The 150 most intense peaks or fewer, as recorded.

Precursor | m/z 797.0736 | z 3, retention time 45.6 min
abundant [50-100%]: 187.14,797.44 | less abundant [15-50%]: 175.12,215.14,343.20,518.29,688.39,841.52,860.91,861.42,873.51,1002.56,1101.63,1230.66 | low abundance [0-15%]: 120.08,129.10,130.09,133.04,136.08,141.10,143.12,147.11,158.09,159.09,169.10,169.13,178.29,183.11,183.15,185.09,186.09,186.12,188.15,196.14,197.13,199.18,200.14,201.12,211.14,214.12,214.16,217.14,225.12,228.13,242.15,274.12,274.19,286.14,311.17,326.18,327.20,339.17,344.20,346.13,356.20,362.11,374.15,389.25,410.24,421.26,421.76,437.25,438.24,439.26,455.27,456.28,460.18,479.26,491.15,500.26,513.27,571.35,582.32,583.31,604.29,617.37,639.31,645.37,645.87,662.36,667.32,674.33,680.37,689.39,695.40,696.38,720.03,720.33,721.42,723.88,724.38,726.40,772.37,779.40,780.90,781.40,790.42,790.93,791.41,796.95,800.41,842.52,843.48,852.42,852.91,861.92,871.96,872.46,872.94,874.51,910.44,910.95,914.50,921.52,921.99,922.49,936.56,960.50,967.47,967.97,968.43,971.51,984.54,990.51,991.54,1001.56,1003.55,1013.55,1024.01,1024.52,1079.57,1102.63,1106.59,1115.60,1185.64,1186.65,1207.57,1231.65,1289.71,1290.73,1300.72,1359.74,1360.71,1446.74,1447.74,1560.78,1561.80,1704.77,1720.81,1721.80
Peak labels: y1 +R = 175.12 | y3 +TI = 389.25 | y4 +E = 518.29 | y5 +V = 617.37 | y6 +A = 688.39 | y7 +K[Carbamidomethyl] = 873.51 | y8 +E = 1002.56 | y9 +V = 1101.63 | y10 +E = 1230.66 | y11 +E = 1359.74 | y11^2 = 680.37 | y12 +S = 1446.74 | y12^2 = 723.88 | y13 +N = 1560.78 | y13^2 = 780.90 | y14 +C[Carbamidomethyl] = 1720.81 | y14^2 = 860.91 | y15^2 +V = 910.44 | y16^2 +N = 967.47 | y17^2 +L = 1024.01 | b2 +TI = 215.14 | b3 +Q = 343.20 | b4 +L = 456.28 | y1-NH3 = 158.09 | y3-H2O^2 = 186.12 | y8-H2O = 984.54 | y13-NH3^2 = 772.37 | y14-NH3^2 = 852.42 | b2-H2O = 197.13 | b4-NH3 = 439.26 | a2 = 187.14 | precursor-NH3^3 = 791.41 | internal IQ-CO = 214.16 | internal LN = 228.13 | internal IQ = 242.15 | internal LNV = 327.20 | internal C[Carbamidomethyl]NS = 362.11 | internal NVC[Carbamidomethyl] = 374.15 | imm. C(cam) = 133.04 | a2 M+1 = 188.15 | b3 M+1 = 344.20 | y6 M+1 = 689.39 | y12^2 M+1 = 724.38 | y13^2 M+1 = 781.40 | y14^2 M+1 = 861.42 | y14^2 M+2 = 861.92 | y7 M+1 = 874.51 | y15^2 M+1 = 910.95 | y16^2 M+1 = 967.97 | y17^2 M+1 = 1024.52 | y9 M+1 = 1102.63 | y10 M+1 = 1231.65 | y12 M+1 = 1447.74 | y14 M+1 = 1721.80
Suggested sequence: TIQLNVC[Carbamidomethyl]NSEEVEK[Carbamidomethyl]AVETIR
Conf.: 90%
Competing matches: n/a
Molecular formula: C99H169N29O37S
Precursor mass error: +1.5 ppm
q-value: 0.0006
From protein: D-beta-hydroxybutyrate dehydrogenase, mitochondrial (Bdh1, Q80XN0)
Residues: 109-128
Organism: Mus musculus

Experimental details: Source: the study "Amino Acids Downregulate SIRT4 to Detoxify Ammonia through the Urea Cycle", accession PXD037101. Sample: Mus musculus. The study asks how amino acids regulate ammonia removal and shows that SIRT4 removes lysine carbamylation from ornithine transcarbamylase (OTC K307) to inactivate it. These two runs are carbamyl-lysine-enriched peptide analyses of mouse liver, used to screen for carbamylated proteins. The sample: material: liver; extract: carbamyl-lysine peptide immunoenrichment. Protease used: trypsin. Data were collected with HCD fragmentation on Orbitrap Fusion Lumos.